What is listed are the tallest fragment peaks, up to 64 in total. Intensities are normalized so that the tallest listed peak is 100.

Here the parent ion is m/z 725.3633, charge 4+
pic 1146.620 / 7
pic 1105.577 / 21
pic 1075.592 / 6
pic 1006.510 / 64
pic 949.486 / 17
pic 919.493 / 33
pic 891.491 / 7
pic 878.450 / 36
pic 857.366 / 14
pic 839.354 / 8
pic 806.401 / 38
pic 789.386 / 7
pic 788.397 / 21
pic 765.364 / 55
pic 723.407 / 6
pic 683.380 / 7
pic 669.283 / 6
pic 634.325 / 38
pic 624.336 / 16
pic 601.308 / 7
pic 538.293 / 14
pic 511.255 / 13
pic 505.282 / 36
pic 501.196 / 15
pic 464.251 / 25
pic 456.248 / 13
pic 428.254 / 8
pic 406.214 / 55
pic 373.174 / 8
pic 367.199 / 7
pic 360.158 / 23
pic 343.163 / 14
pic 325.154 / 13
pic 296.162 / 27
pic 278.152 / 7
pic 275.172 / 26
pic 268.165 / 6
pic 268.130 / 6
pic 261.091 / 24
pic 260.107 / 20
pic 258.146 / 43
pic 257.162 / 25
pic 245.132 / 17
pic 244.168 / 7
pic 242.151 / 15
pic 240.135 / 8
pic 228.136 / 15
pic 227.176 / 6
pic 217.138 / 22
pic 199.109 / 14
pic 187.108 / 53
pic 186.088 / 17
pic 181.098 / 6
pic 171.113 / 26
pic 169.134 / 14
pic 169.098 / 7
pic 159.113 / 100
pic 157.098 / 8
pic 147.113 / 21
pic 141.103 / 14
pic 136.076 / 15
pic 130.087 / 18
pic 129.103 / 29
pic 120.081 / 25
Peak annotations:
159.113: a2
1006.510: y9
406.214: y3
765.364: y6
187.108: b2
258.146: b3
634.325: y5
878.450: y7
505.282: y4
129.103: y1-H2O
296.162: int. TPP
171.113: int. VA
275.172: y2
257.162: y2-H2O
464.251: int. PPTPA
261.091: int. ME
360.158: int. MEV
217.138: int. LM-CO
147.113: y1
1105.577: y10
260.107: int. MQ
130.087: y1-NH3
245.132: int. LM
949.486: y8
186.088: int. GQ
242.151: int. GAL
228.136: int. VGA
857.366: b9-H2O
199.109: int. TP
343.163: int. VADG
511.255: int. PAPTSG
456.248: int. PTSGI
157.098: int. VG
240.135: b3-H2O
373.174: b4
169.098: b2-H2O
367.199: int. PTPA
278.152: int. TPP-H2O
181.098: int. TP-H2O
669.283: b7-H2O
Best candidate: SVADGQESTPPTPAPTSGIVGALMEVMQK [fairly confident]
Calculated mass: 2897.4151 Da
Cleavages seen: 13 of 28
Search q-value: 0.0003
Protein: Actin nucleation-promoting factor WASL (WASL, O00401)
Location: 449-477
Taxon: Homo sapiens
Observed mass: 2897.424 Da

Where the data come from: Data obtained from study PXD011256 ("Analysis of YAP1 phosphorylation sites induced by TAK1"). The sample analysed here came from Homo sapiens. Sample details: strain: HEK293T; material: cells; genotype: Flag-YAP with HA-TAK1 overexpression; extract: anti-Flag immunoprecipitate (YAP). Proteins were cut into peptides with trypsin. Mass spectrometer LTQ Orbitrap Elite, fragmentation HCD.